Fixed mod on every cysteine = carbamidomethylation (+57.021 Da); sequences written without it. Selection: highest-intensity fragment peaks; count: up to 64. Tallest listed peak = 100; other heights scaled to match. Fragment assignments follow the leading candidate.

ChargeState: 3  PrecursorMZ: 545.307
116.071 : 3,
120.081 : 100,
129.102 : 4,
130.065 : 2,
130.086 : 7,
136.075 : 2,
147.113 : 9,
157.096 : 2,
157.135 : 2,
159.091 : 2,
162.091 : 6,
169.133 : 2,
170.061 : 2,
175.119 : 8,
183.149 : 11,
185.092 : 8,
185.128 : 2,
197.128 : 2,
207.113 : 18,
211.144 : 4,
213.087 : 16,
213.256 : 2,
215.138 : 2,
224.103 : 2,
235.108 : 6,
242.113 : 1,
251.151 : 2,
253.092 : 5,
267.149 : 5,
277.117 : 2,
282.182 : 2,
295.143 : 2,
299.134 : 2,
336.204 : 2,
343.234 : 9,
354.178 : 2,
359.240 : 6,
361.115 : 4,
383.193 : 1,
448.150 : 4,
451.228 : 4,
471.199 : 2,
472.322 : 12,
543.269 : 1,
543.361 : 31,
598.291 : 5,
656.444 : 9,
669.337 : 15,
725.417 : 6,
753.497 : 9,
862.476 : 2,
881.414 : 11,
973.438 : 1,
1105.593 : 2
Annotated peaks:
ion	m/z
Imm-F	120.081
y5	543.361
PD internal	213.087
b6	669.337
y4	472.322
PL-CO internal	183.149
b8	881.414
y6	656.444
y7	753.497
PD-CO internal	185.092
y1	175.119
y3	359.240
b5	598.291
HD internal	253.092
PL internal	211.144
b4	451.228
HDFA internal	471.199
PLA internal	282.182
b3	336.204
LA-CO internal	157.135
LA internal	185.128
Leading candidate: VVHDFAPDPLALALR
Estimated probability: 0.99
Backbone bonds with an ion: 10 of 14
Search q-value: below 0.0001
Order taken from the database: V1-H3, P7-D8, A13-L14

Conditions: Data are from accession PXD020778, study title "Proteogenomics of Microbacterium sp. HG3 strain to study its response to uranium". Material from Microbacterium sp. was analysed. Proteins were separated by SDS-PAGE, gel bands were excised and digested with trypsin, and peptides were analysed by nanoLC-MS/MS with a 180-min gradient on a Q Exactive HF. Sample details: strain: HG3. Digestion enzyme: trypsin. The peptides were measured on Q Exactive HF.